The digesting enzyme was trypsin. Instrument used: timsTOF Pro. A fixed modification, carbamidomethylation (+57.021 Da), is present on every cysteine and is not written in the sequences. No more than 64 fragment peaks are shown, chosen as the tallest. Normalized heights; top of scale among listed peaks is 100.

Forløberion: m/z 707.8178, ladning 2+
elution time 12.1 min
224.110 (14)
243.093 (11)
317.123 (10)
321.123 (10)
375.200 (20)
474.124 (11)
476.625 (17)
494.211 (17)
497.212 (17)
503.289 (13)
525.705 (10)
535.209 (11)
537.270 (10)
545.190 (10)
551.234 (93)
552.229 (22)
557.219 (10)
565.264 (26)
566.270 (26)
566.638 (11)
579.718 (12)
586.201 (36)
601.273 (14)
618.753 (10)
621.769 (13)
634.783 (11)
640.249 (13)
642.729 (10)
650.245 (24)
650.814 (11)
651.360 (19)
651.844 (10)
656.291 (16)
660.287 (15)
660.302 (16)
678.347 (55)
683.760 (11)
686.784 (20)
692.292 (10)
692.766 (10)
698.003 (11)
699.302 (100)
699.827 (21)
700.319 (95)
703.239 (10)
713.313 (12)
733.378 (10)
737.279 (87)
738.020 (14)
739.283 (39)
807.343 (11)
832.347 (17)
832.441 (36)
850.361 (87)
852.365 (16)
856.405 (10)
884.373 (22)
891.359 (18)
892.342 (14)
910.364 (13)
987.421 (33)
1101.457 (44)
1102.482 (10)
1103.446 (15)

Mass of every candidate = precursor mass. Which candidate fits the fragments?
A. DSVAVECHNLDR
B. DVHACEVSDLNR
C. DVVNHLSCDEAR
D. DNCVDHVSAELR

Select C (DVVNHLSCDEAR). Matched b and y ions per candidate: 1 for A, 0 for B, 9 for C and 0 for D.

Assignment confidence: firm
Fragment assignments: {"y8++": 494.21, "a5": 537.27, "y9++": 551.23, "b5": 565.26, "y5": 650.25, "b6": 678.35, "prec-NH3++": 699.30, "y6": 737.28, "y7-H2O": 832.35, "y7": 850.36, "y8": 987.42, "y9": 1101.46}